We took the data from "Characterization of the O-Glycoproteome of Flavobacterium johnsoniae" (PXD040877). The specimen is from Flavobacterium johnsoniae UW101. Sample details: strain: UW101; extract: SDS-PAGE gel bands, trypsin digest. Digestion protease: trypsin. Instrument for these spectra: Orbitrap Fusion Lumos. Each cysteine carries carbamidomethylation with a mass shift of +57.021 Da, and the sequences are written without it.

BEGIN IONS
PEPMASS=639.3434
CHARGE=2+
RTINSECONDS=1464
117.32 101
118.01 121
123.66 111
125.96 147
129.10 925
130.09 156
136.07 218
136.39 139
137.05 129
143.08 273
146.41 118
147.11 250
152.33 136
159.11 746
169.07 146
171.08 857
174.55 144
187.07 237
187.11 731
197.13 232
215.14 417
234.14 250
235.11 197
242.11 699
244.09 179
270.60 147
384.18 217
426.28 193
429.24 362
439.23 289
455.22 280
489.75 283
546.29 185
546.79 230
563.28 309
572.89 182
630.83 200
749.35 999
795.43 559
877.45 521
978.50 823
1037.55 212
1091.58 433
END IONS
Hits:
  SVITKWNNTSK (near certain)
Modifications: none
Precursor error: -4.1 ppm
Protein match: SusC-like TonB-dependent receptor (Fjoh_4814, A5FAF5)
Stretches of unproven order: S1-V2, N7-T9
Annotated peaks:
- 147.11: y1
- 234.14: y2
- 563.28: y5
- 749.35: y6
- 877.45: y7
- 439.23: y7^2+
- 978.50: y8
- 489.75: y8^2+
- 1091.58: y9
- 546.29: y9^2+
- 187.11: b2
- 129.10: y1-18
- 130.09: y1-17
- 159.11: a2
- 630.83: precursor-17^2+
- 197.13: int. IT-18
- 215.14: int. IT
- 546.79: y9^2+ M+1